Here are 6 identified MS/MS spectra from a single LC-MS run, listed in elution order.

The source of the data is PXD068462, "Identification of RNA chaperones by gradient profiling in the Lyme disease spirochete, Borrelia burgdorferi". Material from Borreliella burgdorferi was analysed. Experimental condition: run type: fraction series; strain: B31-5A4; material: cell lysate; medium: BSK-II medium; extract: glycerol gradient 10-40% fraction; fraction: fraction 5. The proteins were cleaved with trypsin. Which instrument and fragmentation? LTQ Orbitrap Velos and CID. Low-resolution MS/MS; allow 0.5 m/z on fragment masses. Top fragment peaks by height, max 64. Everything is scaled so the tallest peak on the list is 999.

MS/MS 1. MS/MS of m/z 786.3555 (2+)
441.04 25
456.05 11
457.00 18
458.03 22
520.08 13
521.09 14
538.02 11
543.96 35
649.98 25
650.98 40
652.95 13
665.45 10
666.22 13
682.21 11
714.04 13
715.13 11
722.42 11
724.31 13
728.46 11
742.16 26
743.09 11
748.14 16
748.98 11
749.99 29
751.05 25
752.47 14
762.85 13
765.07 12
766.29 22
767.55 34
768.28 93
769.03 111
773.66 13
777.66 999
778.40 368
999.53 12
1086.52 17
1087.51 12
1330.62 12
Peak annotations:
- 543.96: y9(2+)
- 458.03: a4
- 777.66: p-H2O(2+)
Putative peptide: QIEDSTSEYDKEK
Est. probability: 90%
Calculated monoisotopic mass: 1570.6999 Da | Error: -2.2 ppm | Cleavages seen: 1 of 12 | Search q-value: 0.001 | Source protein: Chaperonin GroEL (groEL, P0C923) | Taxon: Borreliella burgdorferi

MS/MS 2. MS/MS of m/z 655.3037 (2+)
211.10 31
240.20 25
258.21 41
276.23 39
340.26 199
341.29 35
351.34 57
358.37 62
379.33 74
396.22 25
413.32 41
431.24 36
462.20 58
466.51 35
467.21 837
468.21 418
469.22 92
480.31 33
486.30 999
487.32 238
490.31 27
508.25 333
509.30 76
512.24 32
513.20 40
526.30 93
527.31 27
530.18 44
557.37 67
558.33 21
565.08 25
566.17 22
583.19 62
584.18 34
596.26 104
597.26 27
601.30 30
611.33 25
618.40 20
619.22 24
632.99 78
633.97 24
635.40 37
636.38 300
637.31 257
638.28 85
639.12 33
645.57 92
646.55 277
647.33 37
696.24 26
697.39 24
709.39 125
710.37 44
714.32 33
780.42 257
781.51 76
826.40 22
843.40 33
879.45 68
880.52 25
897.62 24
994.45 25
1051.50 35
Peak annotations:
- 467.21: y3
- 596.26: y4
- 709.39: y5
- 780.42: y6
- 879.45: y7
- 994.45: y8
- 1051.50: y9
- 526.30: y9(2+)
- 431.24: b5
- 530.18: b6
- 601.30: b7
- 714.32: b8
- 843.40: b9
- 512.24: b6-H2O
- 513.20: b6-NH3
- 696.24: b8-H2O
- 826.40: b9-NH3
- 646.55: p-H2O(2+)
- 597.26: y4 iso1
- 710.37: y5 iso1
- 781.51: y6 iso1
- 880.52: y7 iso1
Putative peptide: SGNGDVALEYER
Est. probability: 99%
Calculated monoisotopic mass: 1308.5946 Da | Error: -1.3 ppm | Cleavages seen: 7 of 11 | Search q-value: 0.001 | Source protein: DNA-directed RNA polymerase subunit beta (rpoB, Q59191) | Taxon: Borreliella burgdorferi

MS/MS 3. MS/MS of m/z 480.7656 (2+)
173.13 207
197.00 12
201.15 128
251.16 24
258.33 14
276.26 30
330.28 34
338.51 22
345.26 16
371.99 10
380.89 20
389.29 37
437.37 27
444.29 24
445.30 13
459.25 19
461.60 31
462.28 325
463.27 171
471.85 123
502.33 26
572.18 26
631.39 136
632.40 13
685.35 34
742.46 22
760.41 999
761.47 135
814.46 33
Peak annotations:
- 276.26: y2
- 389.29: y3
- 502.33: y4
- 631.39: y5
- 760.41: y6
- 437.37: y7(2+)
- 201.15: b2
- 330.28: b3
- 459.25: b4
- 572.18: b5
- 685.35: b6
- 814.46: b7
- 742.46: y6-H2O
- 173.13: a2
- 471.85: p-H2O(2+)
- 632.40: y5 iso1
- 761.47: y6 iso1
Putative peptide: SLEEIIEK
Est. probability: 99%
Calculated monoisotopic mass: 959.5175 Da | Error: -0.9 ppm | Cleavages seen: 7 of 7 | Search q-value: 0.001 | Source protein: DNA-directed RNA polymerase subunit alpha (rpoA, O51455) | Taxon: Borreliella burgdorferi

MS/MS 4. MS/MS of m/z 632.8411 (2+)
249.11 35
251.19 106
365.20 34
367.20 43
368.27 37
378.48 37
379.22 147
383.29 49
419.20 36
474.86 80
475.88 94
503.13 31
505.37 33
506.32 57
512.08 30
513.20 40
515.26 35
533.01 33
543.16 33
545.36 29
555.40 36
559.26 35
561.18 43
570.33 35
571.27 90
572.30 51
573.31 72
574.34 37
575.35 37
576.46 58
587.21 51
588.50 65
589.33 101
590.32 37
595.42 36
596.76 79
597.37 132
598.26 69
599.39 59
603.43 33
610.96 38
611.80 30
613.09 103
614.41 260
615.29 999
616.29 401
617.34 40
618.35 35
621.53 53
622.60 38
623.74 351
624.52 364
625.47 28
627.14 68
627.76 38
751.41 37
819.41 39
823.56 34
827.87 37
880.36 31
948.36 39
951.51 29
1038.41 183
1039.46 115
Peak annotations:
- 751.41: y7
- 880.36: y8
- 1038.41: y10
- 571.27: b6
- 623.74: p-H2O(2+)
- 1039.46: y10 iso1
Putative peptide: IIGTEGEFLASK
Est. probability: 90%
Calculated monoisotopic mass: 1263.6711 Da | Error: -2.7 ppm | Cleavages seen: 4 of 11 | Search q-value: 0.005 | Source protein: Probable M18 family aminopeptidase 2 (apeB, O51572) | Taxon: Borreliella burgdorferi

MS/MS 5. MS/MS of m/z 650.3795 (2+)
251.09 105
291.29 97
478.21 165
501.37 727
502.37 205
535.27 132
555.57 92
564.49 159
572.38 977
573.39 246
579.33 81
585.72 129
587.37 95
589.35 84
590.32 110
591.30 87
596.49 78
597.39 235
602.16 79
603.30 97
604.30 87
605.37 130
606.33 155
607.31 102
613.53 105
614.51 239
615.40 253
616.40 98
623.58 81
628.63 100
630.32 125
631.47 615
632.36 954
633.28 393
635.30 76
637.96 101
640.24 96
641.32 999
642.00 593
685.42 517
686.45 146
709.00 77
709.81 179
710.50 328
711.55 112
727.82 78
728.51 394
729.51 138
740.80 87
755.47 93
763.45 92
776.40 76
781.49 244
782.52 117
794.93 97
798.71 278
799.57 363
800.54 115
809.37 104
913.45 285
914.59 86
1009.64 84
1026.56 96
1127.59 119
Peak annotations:
- 291.29: y3
- 501.37: y5
- 572.38: y6
- 685.42: y7
- 798.71: y8
- 913.45: y9
- 1026.56: y10
- 1127.59: y11
- 564.49: y11(2+)
- 615.40: b6
- 728.51: b7
- 799.57: b8
- 1009.64: b10
- 597.39: b6-H2O
- 710.50: b7-H2O
- 781.49: b8-H2O or y8-NH3
- 641.32: p-H2O(2+)
- 573.39: y6 iso1
- 616.40: b6 iso1
- 686.45: y7 iso1
- 711.55: b7-H2O iso1
- 729.51: b7 iso1
- 800.54: b8 iso1
- 914.59: y9 iso1
Putative peptide: TATLDLIAPISGK
Est. probability: 99%
Calculated monoisotopic mass: 1298.7446 Da | Error: -0.1 ppm | Cleavages seen: 8 of 12 | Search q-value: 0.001 | Source protein: PTS system glucose-specific EIIA component (crr, Q44840) | Taxon: Borreliella burgdorferi

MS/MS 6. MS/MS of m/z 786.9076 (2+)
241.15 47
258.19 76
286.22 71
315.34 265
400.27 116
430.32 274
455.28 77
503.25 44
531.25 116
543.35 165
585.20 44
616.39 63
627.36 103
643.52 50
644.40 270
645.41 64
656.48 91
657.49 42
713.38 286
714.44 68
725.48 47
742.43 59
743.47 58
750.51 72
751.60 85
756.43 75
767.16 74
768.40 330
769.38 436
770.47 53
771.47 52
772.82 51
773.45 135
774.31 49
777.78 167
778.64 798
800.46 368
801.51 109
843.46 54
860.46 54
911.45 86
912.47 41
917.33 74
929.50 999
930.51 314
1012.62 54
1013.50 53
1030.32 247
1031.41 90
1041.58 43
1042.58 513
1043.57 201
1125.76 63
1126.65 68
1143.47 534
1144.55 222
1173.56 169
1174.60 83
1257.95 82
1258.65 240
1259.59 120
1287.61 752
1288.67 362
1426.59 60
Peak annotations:
- 315.34: y3
- 430.32: y4
- 543.35: y5
- 656.48: y6
- 713.38: y7
- 800.46: y8
- 929.50: y9
- 1042.58: y10
- 1173.56: y11
- 1287.61: y12
- 286.22: b2
- 400.27: b3
- 531.25: b4
- 644.40: b5
- 773.45: b6
- 860.46: b7
- 917.33: b8
- 1030.32: b9
- 1143.47: b10
- 1258.65: b11
- 1426.59: b13
- 911.45: y9-H2O
- 627.36: b5-NH3
- 756.43: b6-NH3
- 843.46: b7-NH3
- 1012.62: b9-H2O
- 1125.76: b10-H2O
- 1126.65: b10-NH3
- 258.19: a2
- 503.25: a4
- 616.39: a5
- 777.78: p-H2O(2+)
- 645.41: b5 iso1
- 657.49: y6 iso1
- 714.44: y7 iso1
- 774.31: b6 iso1
- 801.51: y8 iso1
- 930.51: y9 iso1
- 1031.41: b9 iso1
- 1043.57: y10 iso1
- 1144.55: b10 iso1
- 1174.60: y11 iso1
- 1259.59: b11 iso1
- 1288.67: y12 iso1
Putative peptide: WVNMIESGIIDPAK
Est. probability: 99%
Calculated monoisotopic mass: 1571.8018 Da | Error: -0.7 ppm | Cleavages seen: 11 of 13 | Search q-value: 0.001 | Source protein: Chaperonin GroEL (groEL, P0C923) | Taxon: Borreliella burgdorferi